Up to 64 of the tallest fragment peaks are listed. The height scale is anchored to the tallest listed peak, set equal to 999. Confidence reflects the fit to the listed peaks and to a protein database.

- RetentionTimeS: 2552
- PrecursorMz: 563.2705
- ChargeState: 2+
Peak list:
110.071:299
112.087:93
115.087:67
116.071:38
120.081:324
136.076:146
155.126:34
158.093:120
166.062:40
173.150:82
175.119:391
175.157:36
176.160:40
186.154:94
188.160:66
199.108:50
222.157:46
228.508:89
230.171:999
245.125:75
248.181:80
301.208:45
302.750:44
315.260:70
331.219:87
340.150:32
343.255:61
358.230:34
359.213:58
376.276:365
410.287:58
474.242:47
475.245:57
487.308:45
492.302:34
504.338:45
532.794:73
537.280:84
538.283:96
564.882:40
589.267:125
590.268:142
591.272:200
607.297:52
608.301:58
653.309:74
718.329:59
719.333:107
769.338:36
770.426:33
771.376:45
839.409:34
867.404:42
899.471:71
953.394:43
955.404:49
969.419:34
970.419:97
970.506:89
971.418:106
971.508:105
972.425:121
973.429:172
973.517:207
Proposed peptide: [TMT6plex]-EDDQFSR (confidence 0.80)
Matched peaks: 112.09 -> imm(R-NH3), 120.08 -> imm(F), 158.09 -> y(1)-NH3, 175.12 -> y(1), 230.17 -> cleaved tag, 245.13 -> y(2)-NH3, 331.22 -> a(1), 359.21 -> b(1), 474.24 -> b(2), 537.28 -> y(4), 589.27 -> b(3)

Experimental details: Biological source: Saccharomyces cerevisiae. Conditions of this sample: strain: BY4743 (diploid); material: isolated nuclei. Cleaved with trypsin. Spectrometer: Q Exactive.